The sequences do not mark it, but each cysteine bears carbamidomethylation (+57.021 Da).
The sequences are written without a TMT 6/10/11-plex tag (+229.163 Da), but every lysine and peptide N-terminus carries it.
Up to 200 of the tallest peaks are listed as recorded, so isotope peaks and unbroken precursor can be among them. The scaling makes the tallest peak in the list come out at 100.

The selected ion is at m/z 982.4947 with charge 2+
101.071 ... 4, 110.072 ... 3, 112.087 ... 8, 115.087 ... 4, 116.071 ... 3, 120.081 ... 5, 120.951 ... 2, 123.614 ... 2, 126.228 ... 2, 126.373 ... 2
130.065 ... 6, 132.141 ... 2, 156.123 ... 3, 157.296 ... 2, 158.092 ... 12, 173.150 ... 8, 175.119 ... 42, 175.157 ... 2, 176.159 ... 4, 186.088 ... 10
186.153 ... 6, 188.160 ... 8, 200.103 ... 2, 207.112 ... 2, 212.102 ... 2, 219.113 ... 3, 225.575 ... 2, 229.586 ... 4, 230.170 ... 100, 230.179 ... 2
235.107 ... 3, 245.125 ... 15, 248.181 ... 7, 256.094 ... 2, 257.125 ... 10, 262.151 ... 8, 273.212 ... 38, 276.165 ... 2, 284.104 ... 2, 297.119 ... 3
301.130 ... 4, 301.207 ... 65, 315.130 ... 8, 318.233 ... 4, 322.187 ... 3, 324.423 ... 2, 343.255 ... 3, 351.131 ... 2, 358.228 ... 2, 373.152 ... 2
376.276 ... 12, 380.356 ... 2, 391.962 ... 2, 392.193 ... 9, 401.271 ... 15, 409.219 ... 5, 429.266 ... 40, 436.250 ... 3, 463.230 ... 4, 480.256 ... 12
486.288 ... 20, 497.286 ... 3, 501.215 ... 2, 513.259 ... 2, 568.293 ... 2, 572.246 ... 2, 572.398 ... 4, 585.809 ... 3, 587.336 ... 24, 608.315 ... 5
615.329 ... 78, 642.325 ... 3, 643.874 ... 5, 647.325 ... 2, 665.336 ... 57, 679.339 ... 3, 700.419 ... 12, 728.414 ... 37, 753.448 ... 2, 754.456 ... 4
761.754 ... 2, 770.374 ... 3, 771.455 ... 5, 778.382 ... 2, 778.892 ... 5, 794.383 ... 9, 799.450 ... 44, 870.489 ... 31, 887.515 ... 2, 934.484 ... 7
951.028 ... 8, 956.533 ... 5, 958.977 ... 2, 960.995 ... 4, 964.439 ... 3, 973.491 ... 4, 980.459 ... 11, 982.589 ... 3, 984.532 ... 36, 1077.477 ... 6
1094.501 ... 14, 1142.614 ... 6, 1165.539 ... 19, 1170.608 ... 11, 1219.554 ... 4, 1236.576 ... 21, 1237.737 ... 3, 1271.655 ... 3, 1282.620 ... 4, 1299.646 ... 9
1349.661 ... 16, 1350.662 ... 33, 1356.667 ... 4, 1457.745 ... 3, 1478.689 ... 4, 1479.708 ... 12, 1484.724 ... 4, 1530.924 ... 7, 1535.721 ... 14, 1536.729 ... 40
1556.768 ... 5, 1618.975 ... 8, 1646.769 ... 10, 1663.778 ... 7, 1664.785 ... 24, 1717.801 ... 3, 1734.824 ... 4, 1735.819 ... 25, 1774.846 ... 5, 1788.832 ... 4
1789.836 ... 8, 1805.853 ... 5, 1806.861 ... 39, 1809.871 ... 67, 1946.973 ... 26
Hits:
#1 AQGEIAANWEGQAFSR (99%)
Modifications: only the fixed ones
Chemical formula: C83[13C]4H131N24[15N]O27
Monoisotopic mass: 1962.9751 Da
Precursor mass error: -0.1 ppm
Bonds covered: 15 of 15
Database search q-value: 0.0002
Protein match: Type VII secretion system extracellular protein A (esxA, Q99WU4)
Order taken from the database: none
Peak annotations:
* 101.071 = imm(Q)
* 112.087 = imm(R-NH3)
* 120.081 = imm(F)
* 158.092 = y1-NH3
* 175.119 = y1
* 186.088 = internal-QG
* 200.103 = internal-QA
* 207.112 = internal-FS-CO
* 219.113 = internal-AF
* 230.170 = intact tag
* 235.107 = internal-FS
* 245.125 = y2-NH3
* 257.125 = internal-AAN
* 262.151 = y2
* 273.212 = a1
* 297.119 = internal-QGE-H2O
* 301.130 = internal-NW
* 301.207 = b1
* 315.130 = internal-QGE
* 373.152 = internal-WEG
* 392.193 = y3-NH3
* 401.271 = a2
* 409.219 = y3
* 429.266 = b2
* 463.230 = y4-NH3
* 480.256 = y4
* 486.288 = b3
* 587.336 = a4
* 608.315 = y5
* 615.329 = b4
* 647.325 = y6-H2O
* 665.336 = y6
* 700.419 = a5
* 728.414 = b5
* 771.455 = a6
* 794.383 = y7
* 799.450 = b6
* 870.489 = b7
* 956.533 = a8
* 973.491 = prec-H2O²⁺
* 980.459 = y8
* 984.532 = b8
* 1077.477 = y9-NH3
* 1094.501 = y9
* 1142.614 = a9
* 1165.539 = y10
* 1170.608 = b9
* 1219.554 = y11-NH3
* 1236.576 = y11
* 1271.655 = a10
* 1282.620 = b10-NH3
* 1299.646 = b10
* 1349.661 = y12
* 1356.667 = b11
* 1478.689 = y13
* 1484.724 = b12
* 1535.721 = y14
* 1646.769 = y15-NH3
* 1663.778 = y15

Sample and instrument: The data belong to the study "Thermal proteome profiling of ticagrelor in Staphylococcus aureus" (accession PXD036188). The sample material stems from Staphylococcus aureus. Two-dimensional thermal proteome profiling (temperature and ticagrelor concentration) was used to find proteins whose stability or abundance changes when Staphylococcus aureus lysate or live cells are exposed to the antiplatelet drug ticagrelor. This was part of a study of drug combinations in Gram-positive bacteria, where ticagrelor synergised with cationic antibiotics. Cells or lysate treated with ticagrelor doses, heated across a temperature range; soluble protein collected, processed by modified SP3, trypsin-digested, TMT-labelled, analysed by shotgun LC-MS/MS on a Q Exactive Orbitrap. Sample conditions: tmt mix: ticagrelor doses and temperatures (2D thermal proteome profiling). Proteins were digested with trypsin. Mass spectrometer used: Q Exactive.